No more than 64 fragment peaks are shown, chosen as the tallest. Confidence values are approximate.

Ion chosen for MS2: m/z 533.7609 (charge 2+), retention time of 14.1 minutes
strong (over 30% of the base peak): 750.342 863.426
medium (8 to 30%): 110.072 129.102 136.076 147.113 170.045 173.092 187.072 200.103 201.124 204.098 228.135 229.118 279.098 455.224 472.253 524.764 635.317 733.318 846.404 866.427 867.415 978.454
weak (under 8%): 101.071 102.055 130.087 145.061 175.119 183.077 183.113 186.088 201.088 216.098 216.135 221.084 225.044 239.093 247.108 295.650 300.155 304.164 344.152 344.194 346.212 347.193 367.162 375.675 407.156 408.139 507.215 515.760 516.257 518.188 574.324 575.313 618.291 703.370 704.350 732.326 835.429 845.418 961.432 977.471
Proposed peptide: KSQQYDLNA
Chance of being right: 0.99
PTMs: none; Explained intensity: 59%; Bond coverage: 7 of 8; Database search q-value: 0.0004; Specificity: one end was not made by the enzyme; Residues whose order the peaks leave open: K1-S2
Annotated peaks: 204.098 = y2, 216.135 = b2, 344.194 = b3, 472.253 = b4, 635.317 = b5, 750.342 = b6, 375.675 = b6²⁺, 863.426 = b7, 977.471 = b8, 186.088 = y2-H2O, 187.072 = y2-NH3, 300.155 = y3-NH3, 455.224 = b4-NH3, 618.291 = b5-NH3, 732.326 = b6-H2O, 733.318 = b6-NH3, 367.162 = b6-NH3²⁺, 845.418 = b7-H2O, 846.404 = b7-NH3, 835.429 = a7, 201.124 = int DL-CO, 216.098 = int SQ, 228.135 = int LN, 229.118 = int DL, 279.098 = int YD, 407.156 = int QYD, 101.071 = Q immonium, 136.076 = Y immonium

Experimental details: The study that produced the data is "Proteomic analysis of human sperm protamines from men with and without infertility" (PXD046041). Species: Homo sapiens. Enzymatic digestion was performed using trypsin. Source instrument: Orbitrap Fusion Lumos.